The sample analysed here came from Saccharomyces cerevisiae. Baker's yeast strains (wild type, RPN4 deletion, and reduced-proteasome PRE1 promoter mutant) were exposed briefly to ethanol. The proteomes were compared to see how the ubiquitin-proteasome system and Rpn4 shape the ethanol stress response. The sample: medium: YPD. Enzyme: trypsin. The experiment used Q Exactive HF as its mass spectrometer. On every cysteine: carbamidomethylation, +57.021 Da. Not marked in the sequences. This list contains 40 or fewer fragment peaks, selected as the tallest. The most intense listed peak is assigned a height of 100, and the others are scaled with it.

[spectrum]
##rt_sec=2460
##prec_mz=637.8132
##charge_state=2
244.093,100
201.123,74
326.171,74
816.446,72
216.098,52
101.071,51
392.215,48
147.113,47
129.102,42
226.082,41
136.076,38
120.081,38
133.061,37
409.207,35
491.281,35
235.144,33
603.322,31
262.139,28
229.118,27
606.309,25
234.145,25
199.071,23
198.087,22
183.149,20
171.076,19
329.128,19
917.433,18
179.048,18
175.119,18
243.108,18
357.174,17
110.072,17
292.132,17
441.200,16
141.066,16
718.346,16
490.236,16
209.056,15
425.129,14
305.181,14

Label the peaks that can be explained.
y1 +K (147.113) | y2 +S (234.145) | y3 +A (305.181) | y4 +S (392.215) | y5 +V (491.281) | y6 +D (606.309) | y8 +PL (816.446) | b2 +TN (216.098) | y1-H2O (129.102) | b2-H2O (198.087) | b2-NH3 (199.071) | int(DPL) (326.171) | int(DPLD) (441.200) | imm(Q) (101.071)

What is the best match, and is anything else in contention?
TNQDPLDVSASK (0.99)

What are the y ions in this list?
y1, y2, y3, y4, y5, y6 and y8.

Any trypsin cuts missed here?
Missed cleavages: none.